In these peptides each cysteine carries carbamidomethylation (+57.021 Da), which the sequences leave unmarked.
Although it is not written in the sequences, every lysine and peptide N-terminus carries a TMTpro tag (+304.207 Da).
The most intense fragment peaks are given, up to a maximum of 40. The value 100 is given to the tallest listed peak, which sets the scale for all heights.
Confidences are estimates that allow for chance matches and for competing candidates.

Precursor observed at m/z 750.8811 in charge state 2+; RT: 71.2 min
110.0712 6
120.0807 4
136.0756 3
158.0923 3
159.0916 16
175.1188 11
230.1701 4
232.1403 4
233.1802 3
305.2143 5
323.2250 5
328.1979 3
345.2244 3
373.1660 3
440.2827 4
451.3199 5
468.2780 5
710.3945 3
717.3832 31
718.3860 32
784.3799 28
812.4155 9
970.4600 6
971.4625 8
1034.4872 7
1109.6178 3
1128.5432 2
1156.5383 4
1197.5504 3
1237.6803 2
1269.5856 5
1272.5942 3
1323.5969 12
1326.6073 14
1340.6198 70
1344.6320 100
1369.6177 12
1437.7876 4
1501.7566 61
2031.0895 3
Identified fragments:
y1 +R	175.1188
y2 +G	232.1403
y3 +I	345.2244
y5 +WW	717.3832
b1 +Y	468.2780
b4 +SND	784.3799
b5 +W	970.4600
b6 +W	1156.5383
y1-NH3	158.0923
y3-NH3	328.1979
a1	440.2827
a6	1128.5432
Imm-Y	136.0756
Imm-W	159.0916
tag ion	305.2143
Assignment: YSNDWWIGR, 99%
Formula: C64[13C]7H98N16[15N]2O18
Calculated monoisotopic mass: 1499.7482 Da
Precursor mass error: -0.4 ppm
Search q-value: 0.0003
Protein's organism: Rattus norvegicus
Neutral mass: 1499.748 Da

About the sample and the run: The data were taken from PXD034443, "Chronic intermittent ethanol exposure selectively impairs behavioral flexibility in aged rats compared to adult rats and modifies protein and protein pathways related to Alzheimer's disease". The sample originates from Rattus norvegicus. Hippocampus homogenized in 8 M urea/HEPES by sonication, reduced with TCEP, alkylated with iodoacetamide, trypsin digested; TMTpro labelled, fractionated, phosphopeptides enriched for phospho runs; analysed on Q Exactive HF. The sample: material: hippocampus; time: aged (70 weeks old at start); tmt mix: ethanol gavage and water gavage rats; fraction: 8. Cleaved with trypsin. For these measurements the instrument was Q Exactive HF.